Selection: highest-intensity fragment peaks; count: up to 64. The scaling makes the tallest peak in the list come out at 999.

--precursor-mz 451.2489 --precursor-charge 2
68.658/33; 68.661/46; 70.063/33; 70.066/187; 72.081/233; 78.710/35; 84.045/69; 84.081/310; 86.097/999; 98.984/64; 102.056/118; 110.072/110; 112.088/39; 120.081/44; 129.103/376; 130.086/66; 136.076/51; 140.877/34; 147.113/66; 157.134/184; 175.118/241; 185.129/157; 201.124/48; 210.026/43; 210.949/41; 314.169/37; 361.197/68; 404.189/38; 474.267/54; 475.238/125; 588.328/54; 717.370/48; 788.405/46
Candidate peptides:
  LAELYHR	very high
Share of listed intensity explained: 56%
Source protein: Protein KINESIN LIGHT CHAIN-RELATED 1 (KLCR1, O81629)
Annotation:
175.118	y1
475.238	y3
588.328	y4
717.370	y5
788.405	y6
185.129	b2
314.169	b3
157.134	a2
84.045	imm. E-H2O
86.097	imm. L/I
102.056	imm. E
110.072	imm. H
112.088	imm. R-NH3
136.076	imm. Y

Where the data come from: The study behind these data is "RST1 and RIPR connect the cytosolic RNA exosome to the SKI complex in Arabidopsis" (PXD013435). Sample species: Arabidopsis thaliana. Co-immunoprecipitation proteomics in Arabidopsis flower buds to identify partners of the cytosolic RNA exosome. GFP-tagged RST1, RIPR, RRP41, RRP45B/CER7 and RRP45A were used as baits, compared with control IPs (wild type or free GFP with anti-GFP antibodies, and anti-HA IPs). Sample conditions: strain: Col-0; material: flower buds. Digest: trypsin. Instrument = Q Exactive.